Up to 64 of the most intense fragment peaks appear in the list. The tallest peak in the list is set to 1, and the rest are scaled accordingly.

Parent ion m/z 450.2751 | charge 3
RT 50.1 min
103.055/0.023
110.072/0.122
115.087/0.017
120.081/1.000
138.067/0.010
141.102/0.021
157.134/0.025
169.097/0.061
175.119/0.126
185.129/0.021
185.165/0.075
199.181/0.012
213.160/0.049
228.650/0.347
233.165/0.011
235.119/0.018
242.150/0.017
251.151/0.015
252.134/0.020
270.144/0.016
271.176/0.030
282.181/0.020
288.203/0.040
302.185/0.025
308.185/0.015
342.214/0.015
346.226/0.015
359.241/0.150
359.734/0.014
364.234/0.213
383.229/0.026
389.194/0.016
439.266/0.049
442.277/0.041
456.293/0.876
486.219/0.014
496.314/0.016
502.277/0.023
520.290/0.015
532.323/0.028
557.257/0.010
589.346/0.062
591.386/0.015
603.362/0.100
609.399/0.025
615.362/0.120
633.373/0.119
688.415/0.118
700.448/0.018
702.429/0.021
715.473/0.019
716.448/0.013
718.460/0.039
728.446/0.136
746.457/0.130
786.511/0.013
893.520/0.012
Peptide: ILHPATLFPAIR (confident)
PTMs: none
Formula: C65H105N17O14
Monoisotopic mass: 1347.8027 Da
Explained intensity: 86%
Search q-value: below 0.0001
From protein: Aspartokinase (lysC, A0A6L9JRI5)
Organism: Photorhabdus laumondii
Neutral mass: 1347.803 Da
Order not shown by the fragments: I1-H3, P4-A5
Identified fragments:
  175.119 y1
  288.203 y2
  359.241 y3
  456.293 y4
  228.650 y4++
  603.362 y5
  302.185 y5++
  716.448 y6
  364.234 b3
  532.323 b5
  633.373 b6
  746.457 b7
  893.520 b8
  271.176 y2-NH3
  342.214 y3-NH3
  439.266 y4-NH3
  346.226 b3-H2O
  615.362 b6-H2O
  308.185 b6-H2O++
  728.446 b7-H2O
  199.181 a2
  718.460 a7
  141.102 internal PA-CO
  157.134 internal AI-CO
  169.097 internal PA
  185.129 internal AI
  235.119 internal HP
  251.151 internal LH
  252.134 internal PAT-H2O
  270.144 internal PAT
  282.181 internal PAI
  383.229 internal PATL
  110.072 Imm-H
  120.081 Imm-F

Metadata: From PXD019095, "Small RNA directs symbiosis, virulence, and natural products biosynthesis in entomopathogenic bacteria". In terms of species, the sample is from Photorhabdus laumondii. The digestion used trypsin. Which instrument? Q Exactive.